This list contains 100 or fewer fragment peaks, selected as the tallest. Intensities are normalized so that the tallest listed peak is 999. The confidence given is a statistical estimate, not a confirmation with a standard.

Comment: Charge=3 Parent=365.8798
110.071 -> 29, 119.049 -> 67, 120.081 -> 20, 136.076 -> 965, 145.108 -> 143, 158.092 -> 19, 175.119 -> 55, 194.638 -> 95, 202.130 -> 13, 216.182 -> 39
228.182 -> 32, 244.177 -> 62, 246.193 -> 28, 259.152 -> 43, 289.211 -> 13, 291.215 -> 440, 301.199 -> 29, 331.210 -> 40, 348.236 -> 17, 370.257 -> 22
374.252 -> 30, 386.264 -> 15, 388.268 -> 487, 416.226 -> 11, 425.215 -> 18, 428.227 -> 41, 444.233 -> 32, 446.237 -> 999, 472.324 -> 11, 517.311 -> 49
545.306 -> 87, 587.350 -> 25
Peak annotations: y1 (291.22); y2 (388.27); y2++ (194.64); b1 (244.18); b2 (331.21); b3 (446.24); b4 (545.31); y2-H2O (370.26); b3-H2O (428.23); a1 (216.18); a4 (517.31); Imm-Y (136.08); tag ion (145.11)
Assignment: (itraq4)-VSDVYPK(itraq4) [secure, 99%]
Chemical formula: C45[13C]6H82N10[15N]2O14; Error: -3.6 ppm; Backbone bonds with an ion: 6 of 6; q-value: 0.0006; Protein: Solute carrier family 2, facilitated glucose transporter member 5 (Slc2a5, Q9WV38); Organism: Mus musculus

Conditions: Sample species: Mus musculus. The peptides come from proteins digested with trypsin. The instrument used was Q Exactive.